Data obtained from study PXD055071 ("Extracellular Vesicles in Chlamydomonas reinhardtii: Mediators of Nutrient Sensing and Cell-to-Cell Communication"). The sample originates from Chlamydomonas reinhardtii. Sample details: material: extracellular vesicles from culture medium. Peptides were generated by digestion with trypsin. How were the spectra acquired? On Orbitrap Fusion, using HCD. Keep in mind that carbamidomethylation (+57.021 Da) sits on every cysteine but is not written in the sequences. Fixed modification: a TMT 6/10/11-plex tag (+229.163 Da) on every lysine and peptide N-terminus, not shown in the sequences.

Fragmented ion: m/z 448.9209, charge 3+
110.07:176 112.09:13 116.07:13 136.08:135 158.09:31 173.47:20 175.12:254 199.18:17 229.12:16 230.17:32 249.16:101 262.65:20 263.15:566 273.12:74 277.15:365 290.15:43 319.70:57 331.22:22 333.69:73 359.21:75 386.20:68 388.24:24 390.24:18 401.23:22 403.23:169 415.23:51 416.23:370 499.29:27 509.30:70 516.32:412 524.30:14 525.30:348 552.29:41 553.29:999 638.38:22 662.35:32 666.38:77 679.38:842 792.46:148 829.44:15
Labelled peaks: 175.12 = y1, 290.15 = y2, 403.23 = y3, 516.32 = y4, 679.38 = y5, 792.46 = y6, 359.21 = b1, 416.23 = b2, 553.29 = b3, 277.15 = b3^2+, 666.38 = b4, 333.69 = b4^2+, 829.44 = b5, 415.23 = b5^2+, 158.09 = y1-17, 273.12 = y2-17, 386.20 = y3-17, 499.29 = y4-17, 662.35 = y5-17, 331.22 = a1, 388.24 = a2, 525.30 = a3, 638.38 = a4, 229.12 = int(LD), 390.24 = int(IYL), 110.07 = imm. H, 112.09 = imm. R-17, 136.08 = imm. Y, 230.17 = tag ion
Best hit: EGHIYLLDR
Match confidence: 99%
Modifications: only the fixed ones; Formula: C58[13C]4H98N15[15N]O17; Explained intensity: 84%; Bonds covered: 8 of 8; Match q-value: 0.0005; Protein: Uncharacterized protein (CHLRE_13g576400v5, A8HT91); Protein positions: 134-142; Observed mass: 1343.741 Da